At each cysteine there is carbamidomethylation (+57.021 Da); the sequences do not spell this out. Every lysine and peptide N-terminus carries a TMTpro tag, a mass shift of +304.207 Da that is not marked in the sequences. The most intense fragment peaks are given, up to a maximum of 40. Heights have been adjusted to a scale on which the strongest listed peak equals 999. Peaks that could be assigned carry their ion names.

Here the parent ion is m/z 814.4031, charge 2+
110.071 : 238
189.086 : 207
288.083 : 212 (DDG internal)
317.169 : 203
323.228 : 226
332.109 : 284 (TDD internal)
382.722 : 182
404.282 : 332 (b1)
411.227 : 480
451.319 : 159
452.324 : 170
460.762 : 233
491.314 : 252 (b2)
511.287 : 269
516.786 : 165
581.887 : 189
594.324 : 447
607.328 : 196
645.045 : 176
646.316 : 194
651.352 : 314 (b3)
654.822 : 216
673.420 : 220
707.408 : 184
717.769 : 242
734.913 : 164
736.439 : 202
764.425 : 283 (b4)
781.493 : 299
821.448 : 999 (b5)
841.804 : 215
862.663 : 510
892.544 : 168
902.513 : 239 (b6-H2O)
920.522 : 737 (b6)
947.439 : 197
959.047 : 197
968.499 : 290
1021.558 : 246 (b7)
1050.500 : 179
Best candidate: VSCLGVTDDGMAV (confident, 99%)
Elemental formula: C61[13C]7H115N15[15N]2O24S2
Theoretical neutral mass: 1626.7918 Da
Mass error: -0.1 ppm
Cleavages seen: 7 of 12
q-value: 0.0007
Precursor neutral mass: 1626.792 Da
Specificity: one end was not made by the enzyme
Order not shown by the fragments: D8-V13

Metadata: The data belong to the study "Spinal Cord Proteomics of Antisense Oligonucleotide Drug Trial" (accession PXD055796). Source species: Homo sapiens. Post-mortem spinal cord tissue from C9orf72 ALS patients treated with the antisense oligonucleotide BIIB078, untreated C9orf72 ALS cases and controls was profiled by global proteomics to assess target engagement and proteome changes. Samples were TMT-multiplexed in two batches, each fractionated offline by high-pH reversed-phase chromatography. Sample conditions: run type: fraction series; material: spinal cord tissue; extract: high-pH reversed-phase peptide fraction; fraction: 62. The peptides result from digestion with trypsin. Instrument: Orbitrap Astral (fragmentation by HCD).